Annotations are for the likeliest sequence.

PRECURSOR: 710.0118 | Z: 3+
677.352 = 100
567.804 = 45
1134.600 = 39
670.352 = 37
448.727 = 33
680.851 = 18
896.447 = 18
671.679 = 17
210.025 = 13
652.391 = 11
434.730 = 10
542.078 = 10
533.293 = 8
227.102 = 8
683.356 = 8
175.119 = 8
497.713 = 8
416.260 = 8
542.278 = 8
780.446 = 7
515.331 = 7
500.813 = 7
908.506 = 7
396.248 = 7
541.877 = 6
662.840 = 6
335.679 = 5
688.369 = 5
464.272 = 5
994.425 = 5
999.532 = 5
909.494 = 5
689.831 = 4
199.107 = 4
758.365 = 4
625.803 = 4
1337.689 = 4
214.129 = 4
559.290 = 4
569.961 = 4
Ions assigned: 175.12 y1 +R, 416.26 y3 +IQ, 515.33 y4 +V, 652.39 y5 +H, 780.45 y6 +Q, 908.51 y7 +Q, 1134.60 y9 +PE, 567.80 y9²⁺, 680.85 y11²⁺ +PE, 214.13 b2 +GR, 464.27 b4 +HL, 994.43 b8, 497.71 b8²⁺, 559.29 y9-NH3²⁺, 533.29 b5-H3PO4, 670.35 b6-H3PO4, 335.68 b6-H3PO4²⁺, 896.45 b8-H3PO4, 448.73 b8-H3PO4²⁺, 625.80 b11-H3PO4²⁺, 689.83 b12-H3PO4²⁺, 758.37 b13-H3PO4²⁺, 677.35 p-H3PO4³⁺, 199.11 internal-PE-CO, 227.10 internal-PE
Peptide call: GRHLS[Phospho]HPEPEQQHVIQR
Confidence: 0.99
Modified residues: phosphorylation on S5
Calculated monoisotopic mass: 2127.0123 Da
Precursor mass error: +0.6 ppm
Share of listed intensity explained: 78%
Neutral mass: 2127.014 Da

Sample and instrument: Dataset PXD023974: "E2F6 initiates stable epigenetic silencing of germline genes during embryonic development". organism=Mus musculus. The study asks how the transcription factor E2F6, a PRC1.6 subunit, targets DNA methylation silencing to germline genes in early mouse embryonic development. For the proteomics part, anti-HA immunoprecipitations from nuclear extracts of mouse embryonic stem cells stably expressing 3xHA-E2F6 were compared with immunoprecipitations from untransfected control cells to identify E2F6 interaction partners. The sample: strain: E14TG2a embryonic stem cells; material: nuclear extract; genotype: 3xHA-E2F6 expressing; treatment: anti-HA immunoprecipitation. The data come from Q Exactive Plus.